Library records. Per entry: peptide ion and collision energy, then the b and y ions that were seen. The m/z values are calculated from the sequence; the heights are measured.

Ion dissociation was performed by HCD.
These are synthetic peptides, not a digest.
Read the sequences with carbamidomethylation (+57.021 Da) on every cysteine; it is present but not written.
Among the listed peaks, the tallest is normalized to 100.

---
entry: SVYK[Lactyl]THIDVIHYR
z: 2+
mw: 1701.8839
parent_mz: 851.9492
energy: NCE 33
mass_to_charge: [175.12,187.11,338.18,350.17,475.24,526.79,550.29,577.31,588.33,651.33,677.37,687.39,758.90,788.39,802.42,808.43,901.48,915.50,1016.50,1052.56,1115.57,1153.61,1228.66,1353.73,1516.79]
abundance: [27,16,14,6,34,18,9,16,24,5,32,48,40,10,71,4,9,66,12,90,12,100,8,23,14]
label: ["y1","b2","y2","b3","y3","y8 2+","b4","y9 2+","y4","b5","y10 2+","y5","y11 2+","b6","y6","y12 2+","b7","y7","b8","y8","b9","y9","b10","y10","y11"]

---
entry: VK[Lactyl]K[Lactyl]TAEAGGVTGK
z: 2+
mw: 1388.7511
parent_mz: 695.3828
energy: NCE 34
mass_to_charge: [147.11,204.13,300.19,305.18,404.25,461.27,465.25,500.31,518.29,545.79,589.33,601.36,645.85,672.39,718.37,789.41,801.44,890.46,986.52,1090.57,1290.69]
abundance: [9,15,61,36,7,9,2,24,26,3,32,3,15,1,23,47,1,99,2,100,3]
label: ["y1","y2","b2","y3","y4","y5","b8 2+","b3","y6","y11 2+","y7","b4","y12 2+","b5","y8","y9","b6","y10","b9","y11","y12"]

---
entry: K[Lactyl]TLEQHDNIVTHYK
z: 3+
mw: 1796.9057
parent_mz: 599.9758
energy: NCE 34
mass_to_charge: [147.11,302.17,310.18,415.26,447.24,462.72,519.75,544.30,548.28,563.79,576.29,627.81,647.35,672.36,692.34,748.88,760.44,799.40,809.42,874.48,989.51,1038.49,1126.56,1151.57,1250.64,1254.62,1351.69]
abundance: [52,53,74,15,48,9,31,13,62,43,13,17,62,5,30,100,18,84,7,37,64,18,45,21,6,9,8]
label: ["y1","b2","y2","b3","y3","b7 2+","b8 2+","b4","y4","y9 2+","b9 2+","y10 2+","y5","b5","y11 2+","y12 2+","y6","y13 2+","b6","y7","y8","b8","y9","b9","b10","y10","b11"]

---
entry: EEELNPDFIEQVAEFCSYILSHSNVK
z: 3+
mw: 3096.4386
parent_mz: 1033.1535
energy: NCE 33
mass_to_charge: [147.11,246.18,259.09,360.22,388.14,447.26,449.26,501.22,584.32,615.26,654.32,671.35,784.43,792.38,827.34,827.90,877.43,897.52,941.46,1005.98,1060.58,1062.53,1136.06,1147.61,1242.10,1307.64,1443.66,1454.71,1583.75,1654.79,1753.86,1881.92]
abundance: [16,7,83,14,100,47,3,16,53,12,10,91,76,4,5,8,4,36,4,9,28,2,3,39,17,49,7,50,32,73,21,9]
label: ["y1","y2","b2","y3","b3","y4","y8 2+","b4","y5","b5","y11 2+","y6","y7","y13 2+","b7","y14 2+","y15 2+","y8","y16 2+","y17 2+","y9","y18 2+","y19 2+","y10","y21 2+","y11","b12","y12","y13","y14","y15","y16"]

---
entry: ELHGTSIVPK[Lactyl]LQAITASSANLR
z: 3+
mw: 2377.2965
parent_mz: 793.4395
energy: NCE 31
mass_to_charge: [175.12,219.11,243.13,288.20,380.19,402.25,437.21,473.28,502.28,538.26,560.32,566.31,567.81,625.29,647.35,718.38,723.90,738.38,771.44,819.43,830.97,837.45,932.52,953.52,971.55,1003.55,1102.60,1131.61,1134.62,1244.70,1247.70,1375.76,1541.86]
abundance: [51,1,100,1,4,10,2,3,1,6,8,2,5,12,18,20,6,20,12,49,4,51,20,1,1,14,5,11,11,8,6,1,1]
label: ["y1","b4 2+","b2","y2","b3","y3","b4","y4","y10 2+","b5","y5","y11 2+","b10 2+","b6","y6","y7","b13 2+","b7","y14 2+","y8","b15 2+","b8","y9","b18 2+","y18 2+","y10","b21 2+","y11","b10","y12","b11","b12","y14"]

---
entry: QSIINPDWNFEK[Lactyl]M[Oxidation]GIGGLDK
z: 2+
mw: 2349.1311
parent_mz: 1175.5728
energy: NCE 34
mass_to_charge: [147.11,216.10,262.14,329.18,489.27,659.37,1135.57]
abundance: [28,100,31,85,74,38,24]
label: ["y1","b2","y2","b3","y5","y7","y10"]

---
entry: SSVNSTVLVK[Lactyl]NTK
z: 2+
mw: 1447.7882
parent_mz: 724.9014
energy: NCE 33
mass_to_charge: [147.11,175.07,248.16,274.14,362.20,387.74,388.18,475.21,544.30,562.32,661.39,675.33,774.47,873.54,974.59,1061.62,1175.66,1274.73]
abundance: [15,21,12,8,43,3,13,8,4,87,56,10,100,59,45,46,55,4]
label: ["y1","b2","y2","b3","y3","y6 2+","b4","b5","b10 2+","y4","y5","b7","y6","y7","y8","y9","y10","y11"]

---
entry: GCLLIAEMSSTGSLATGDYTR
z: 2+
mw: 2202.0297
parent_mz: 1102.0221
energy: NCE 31
mass_to_charge: [175.12,218.06,276.17,331.14,439.23,444.23,554.26,557.31,571.28,611.28,628.35,712.33,757.39,783.36,788.35,888.43,896.45,975.46,983.48,1040.50,1062.50,1073.51,1141.55,1220.56,1228.58,1315.61,1446.65,1575.70,1646.73,1759.82,1985.98]
abundance: [21,32,12,100,24,75,6,20,5,23,14,30,16,34,2,4,15,3,9,46,2,1,25,3,36,50,40,23,48,7,3]
label: ["y1","b2","y2","b3","y3","b4","y4","b5","y11 2+","y5","b6","y6","b7","y7","y15 2+","b8","y8","b9","y9","y10","b10","y20 2+","y11","b12","y12","y13","y14","y15","y16","y17","y19"]